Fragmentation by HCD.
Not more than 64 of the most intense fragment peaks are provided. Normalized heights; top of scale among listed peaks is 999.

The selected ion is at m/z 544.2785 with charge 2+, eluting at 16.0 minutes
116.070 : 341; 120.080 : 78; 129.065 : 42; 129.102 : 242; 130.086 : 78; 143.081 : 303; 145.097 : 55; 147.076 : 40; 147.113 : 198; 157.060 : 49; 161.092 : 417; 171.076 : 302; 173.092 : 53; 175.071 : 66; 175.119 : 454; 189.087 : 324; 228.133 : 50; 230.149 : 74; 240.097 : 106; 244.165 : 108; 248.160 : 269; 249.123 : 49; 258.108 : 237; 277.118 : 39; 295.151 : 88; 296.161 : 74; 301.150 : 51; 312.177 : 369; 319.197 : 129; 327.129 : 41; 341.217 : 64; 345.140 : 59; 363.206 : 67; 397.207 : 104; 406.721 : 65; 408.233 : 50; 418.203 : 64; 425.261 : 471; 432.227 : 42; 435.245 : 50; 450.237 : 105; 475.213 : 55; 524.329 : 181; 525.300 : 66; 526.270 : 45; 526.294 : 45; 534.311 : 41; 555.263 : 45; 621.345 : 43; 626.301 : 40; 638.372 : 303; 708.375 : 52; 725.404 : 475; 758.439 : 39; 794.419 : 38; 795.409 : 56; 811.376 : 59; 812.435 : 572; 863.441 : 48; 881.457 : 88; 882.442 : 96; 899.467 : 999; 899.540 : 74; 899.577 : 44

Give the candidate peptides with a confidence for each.
STSSSNVIHR - 99%

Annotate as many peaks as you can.
internal SS-CO	147.076
internal SS-H2O	157.060
a2	161.092
b2-H2O	171.076
internal SS	175.071
y1	175.119
b2	189.087
b3-H2O	258.108
y2-NH3	295.151
internal SNV	301.150
y2	312.177
b4-H2O	345.140
y6(2+)	363.206
y7(2+)	406.721
y3-NH3	408.233
y3	425.261
y8(2+)	450.237
y4	524.329
y5-NH3	621.345
y5	638.372
y6-NH3	708.375
y6	725.404
y7-H2O	794.419
y7-NH3	795.409
y7	812.435
y8-H2O	881.457
y8-NH3	882.442
y8	899.467
Further peaks fit a co-eluting peptide: FEGQAHGADR, 2+, precursor 544.25. Ions: b2 277.118, y4 418.203, y5 555.263, y6 626.301, y8 811.376